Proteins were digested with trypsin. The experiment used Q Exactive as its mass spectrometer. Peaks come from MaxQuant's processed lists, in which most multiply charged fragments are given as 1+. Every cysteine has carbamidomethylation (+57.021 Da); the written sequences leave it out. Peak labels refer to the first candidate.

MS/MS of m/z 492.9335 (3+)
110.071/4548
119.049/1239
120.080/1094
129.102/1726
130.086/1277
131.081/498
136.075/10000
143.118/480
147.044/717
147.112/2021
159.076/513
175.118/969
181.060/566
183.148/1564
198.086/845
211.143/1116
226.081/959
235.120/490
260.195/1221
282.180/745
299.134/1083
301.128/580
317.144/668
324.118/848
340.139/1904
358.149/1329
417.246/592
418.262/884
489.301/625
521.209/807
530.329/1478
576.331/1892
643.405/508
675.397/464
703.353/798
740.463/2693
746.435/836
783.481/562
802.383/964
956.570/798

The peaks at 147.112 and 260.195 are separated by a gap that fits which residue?
That is a gap of 113.083, so it matches leucine or isoleucine (L/I) (residue mass 113.084).

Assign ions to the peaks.
147.112 y1
260.195 y2
418.262 y4
489.301 y5
576.331 y6
675.397 y7
746.435 y8
956.570 y10
521.209 b4
802.383 b7
129.102 y1-H2O
130.086 y1-NH3
131.081 int. SA-CO
159.076 int. SA
183.148 int. PL-CO
211.143 int. PL
235.120 int. HP
282.180 int. PLA
301.128 int. YH
317.144 int. SASA
358.149 int. GYH
110.071 imm H
136.075 imm Y

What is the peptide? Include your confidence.
- YGYHPLAVSASAIK [near certain]

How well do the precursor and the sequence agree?
+1.0 ppm, based on a calculated m/z of 492.9330.